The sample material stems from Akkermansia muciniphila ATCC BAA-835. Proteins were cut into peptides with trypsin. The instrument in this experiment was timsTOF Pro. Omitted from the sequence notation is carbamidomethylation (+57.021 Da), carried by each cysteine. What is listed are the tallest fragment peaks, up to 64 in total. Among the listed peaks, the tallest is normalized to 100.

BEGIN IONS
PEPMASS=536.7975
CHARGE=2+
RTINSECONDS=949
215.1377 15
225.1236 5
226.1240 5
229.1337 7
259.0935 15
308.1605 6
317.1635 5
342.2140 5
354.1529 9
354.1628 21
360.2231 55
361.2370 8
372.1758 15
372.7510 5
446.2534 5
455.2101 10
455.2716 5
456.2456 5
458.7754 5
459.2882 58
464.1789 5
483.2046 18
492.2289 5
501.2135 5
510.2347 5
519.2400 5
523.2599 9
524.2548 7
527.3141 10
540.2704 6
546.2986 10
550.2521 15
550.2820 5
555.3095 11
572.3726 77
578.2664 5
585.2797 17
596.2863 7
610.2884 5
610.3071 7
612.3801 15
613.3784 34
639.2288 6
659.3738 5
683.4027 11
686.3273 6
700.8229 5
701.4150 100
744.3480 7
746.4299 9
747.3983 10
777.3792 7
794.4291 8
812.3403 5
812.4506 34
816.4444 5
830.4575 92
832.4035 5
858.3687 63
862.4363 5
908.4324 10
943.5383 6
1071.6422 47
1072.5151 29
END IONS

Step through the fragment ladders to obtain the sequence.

The precursor is at m/z 536.7975, its charge is 2+, and its neutral mass is 1071.580 Da.

y series, reading in from the C-terminus, initial value water plus a proton (19.018):
y(n) 360.2231: +341.2053 = residues left unassigned
y(n) 459.2882: +99.0651 = V
y(n) 572.3726: +113.0844 = L/I
y(n) 701.4150: +129.0424 = E
y(n) 830.4575: +129.0425 = E
y(n) 943.5383: +113.0808 = L/I
The last y ion falls 129.05 short of MH+, which corresponds to E

For the b series, read from the N-terminus and start from a proton (1.007):
b(n) 372.1758: +371.1685 = residues left unassigned
b(n) 501.2135: +129.0377 = E

Sequence with mass gaps: ELEELV[gap 341.2053]. L stands for leucine or isoleucine, which have the same mass.

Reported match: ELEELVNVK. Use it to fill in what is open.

341.2053: NVK, 341.206 by calculation
Total: 1071.581 Da calculated, 1071.580 Da from the precursor.

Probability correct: 0.99
Peak identities: 701.4150 [y6]; 830.4575 [y7]; 572.3726 [y5]; 459.2882 [y4]; 360.2231 [y3]; 812.4506 [y7-H2O]; 354.1628 [b3-H2O]; 483.2046 [b4-H2O]; 372.1758 [b3]; 215.1377 [a2]; 683.4027 [y6-H2O]; 596.2863 [b5-H2O]; 943.5383 [y8]; 456.2456 [internal-ELVN]; 225.1236 [b2-H2O]; 501.2135 [b4]; 342.2140 [y3-H2O]